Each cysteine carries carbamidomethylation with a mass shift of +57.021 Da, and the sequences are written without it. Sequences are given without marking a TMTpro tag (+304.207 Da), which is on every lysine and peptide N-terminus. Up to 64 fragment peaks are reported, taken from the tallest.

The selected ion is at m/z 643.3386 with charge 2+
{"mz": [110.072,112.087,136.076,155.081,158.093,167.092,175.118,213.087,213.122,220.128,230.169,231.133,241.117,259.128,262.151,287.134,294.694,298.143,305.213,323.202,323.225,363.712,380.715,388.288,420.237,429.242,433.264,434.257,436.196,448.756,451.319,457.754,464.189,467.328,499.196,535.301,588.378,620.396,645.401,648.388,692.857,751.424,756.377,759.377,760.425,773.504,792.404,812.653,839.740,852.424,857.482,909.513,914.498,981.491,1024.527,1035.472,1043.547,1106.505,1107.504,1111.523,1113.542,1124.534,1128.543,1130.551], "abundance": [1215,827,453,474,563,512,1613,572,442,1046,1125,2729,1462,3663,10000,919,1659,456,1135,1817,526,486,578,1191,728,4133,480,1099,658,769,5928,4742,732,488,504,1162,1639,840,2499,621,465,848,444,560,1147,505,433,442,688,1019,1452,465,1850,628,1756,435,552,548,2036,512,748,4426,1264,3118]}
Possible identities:
1. ETLFNDSR - very high
Modifications: only the fixed ones
Calculated monoisotopic mass: 1284.6635 Da
Share of listed intensity explained: 23%
Source protein: GRIP1-associated protein 1 (GRIPAP1, Q4V328)
Location: 250-257
Species: Homo sapiens
Residues the ladder does not order: F4-D6
Peak labels:
175.118,y1+
262.151,y2+
852.424,y7+
434.257,b1+
535.301,b2+
648.388,b3+
1024.527,b6+
158.093,y1-NH3+
620.396,a3+
112.087,immonium R-NH3
305.213,intact tag

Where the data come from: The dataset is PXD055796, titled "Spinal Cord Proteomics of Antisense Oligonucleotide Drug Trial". Sample species: Homo sapiens. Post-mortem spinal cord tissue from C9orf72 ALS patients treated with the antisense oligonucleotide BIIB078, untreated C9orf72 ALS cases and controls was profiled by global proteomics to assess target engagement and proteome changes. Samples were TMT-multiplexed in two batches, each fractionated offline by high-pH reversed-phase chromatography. Conditions of this sample: run type: fraction series; material: spinal cord tissue; extract: high-pH reversed-phase peptide fraction; fraction: 60. The digestion used trypsin. Mass spectrometer: Orbitrap Astral. Fragmentation method: HCD.